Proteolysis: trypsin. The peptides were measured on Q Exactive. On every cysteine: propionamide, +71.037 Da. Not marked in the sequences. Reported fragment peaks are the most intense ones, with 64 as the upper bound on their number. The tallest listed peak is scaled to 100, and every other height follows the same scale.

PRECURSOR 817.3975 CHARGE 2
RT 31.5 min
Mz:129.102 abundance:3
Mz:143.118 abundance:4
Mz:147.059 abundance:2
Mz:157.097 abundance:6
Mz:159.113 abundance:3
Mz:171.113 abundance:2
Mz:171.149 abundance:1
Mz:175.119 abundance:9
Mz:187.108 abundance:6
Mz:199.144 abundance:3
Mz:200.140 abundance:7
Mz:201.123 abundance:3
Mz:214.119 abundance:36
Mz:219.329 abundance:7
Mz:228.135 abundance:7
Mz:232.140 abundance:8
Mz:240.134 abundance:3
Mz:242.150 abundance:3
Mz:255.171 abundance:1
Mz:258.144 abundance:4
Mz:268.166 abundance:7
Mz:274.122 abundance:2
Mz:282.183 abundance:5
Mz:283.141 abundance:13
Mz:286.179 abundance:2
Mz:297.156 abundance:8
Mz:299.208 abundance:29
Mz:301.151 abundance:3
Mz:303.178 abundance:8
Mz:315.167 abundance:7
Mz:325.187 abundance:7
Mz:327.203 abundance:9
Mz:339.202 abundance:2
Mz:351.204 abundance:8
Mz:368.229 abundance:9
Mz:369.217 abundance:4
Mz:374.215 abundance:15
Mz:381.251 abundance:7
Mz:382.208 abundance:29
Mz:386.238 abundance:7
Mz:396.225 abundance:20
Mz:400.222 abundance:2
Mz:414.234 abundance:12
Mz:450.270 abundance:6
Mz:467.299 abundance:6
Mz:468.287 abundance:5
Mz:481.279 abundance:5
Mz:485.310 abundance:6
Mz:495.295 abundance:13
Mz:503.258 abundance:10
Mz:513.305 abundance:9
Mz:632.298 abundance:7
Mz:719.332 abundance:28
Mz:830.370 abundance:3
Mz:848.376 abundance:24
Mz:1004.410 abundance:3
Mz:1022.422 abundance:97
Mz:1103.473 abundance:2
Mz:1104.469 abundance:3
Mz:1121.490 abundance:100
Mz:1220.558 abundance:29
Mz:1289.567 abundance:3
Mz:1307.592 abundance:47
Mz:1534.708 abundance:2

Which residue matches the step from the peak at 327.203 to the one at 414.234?
Between the peaks lies a gap of 87.031, matching serine (S), for which the residue mass is 87.032.

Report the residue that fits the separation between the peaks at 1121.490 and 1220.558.
A gap of 99.068 fits valine (V), residue mass 99.068.

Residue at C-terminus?
Arginine, written R.

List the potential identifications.
VGGLSVVCESEEAAGR 0.99

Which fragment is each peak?
129.102 [a2]; 143.118 [GL-CO internal]; 157.097 [b2]; 159.113 [SV-CO internal]; 171.113 [GL internal]; 171.149 [VV-CO internal]; 175.119 [y1]; 187.108 [SV internal]; 199.144 [VV internal]; 201.123 [LS internal]; 214.119 [b3]; 228.135 [GGL internal]; 232.140 [y2]; 240.134 [GLS-H2O internal]; 258.144 [GLS internal]; 268.166 [SVV-H2O internal]; 274.122 [VC internal]; 286.179 [SVV internal]; 299.208 [a4]; 303.178 [y3]; 315.167 [GGLS internal]; 327.203 [b4]; 374.215 [y4]; 386.238 [a5]; 396.225 [b5-H2O]; 414.234 [b5]; 485.310 [a6]; 495.295 [b6-H2O]; 503.258 [y5]; 513.305 [b6]; 632.298 [y6]; 719.332 [y7]; 830.370 [y8-H2O]; 848.376 [y8]; 1004.410 [y9-H2O]; 1022.422 [y9]; 1103.473 [y10-H2O]; 1104.469 [y10-NH3]; 1121.490 [y10]; 1220.558 [y11]; 1307.592 [y12]; 1534.708 [y15]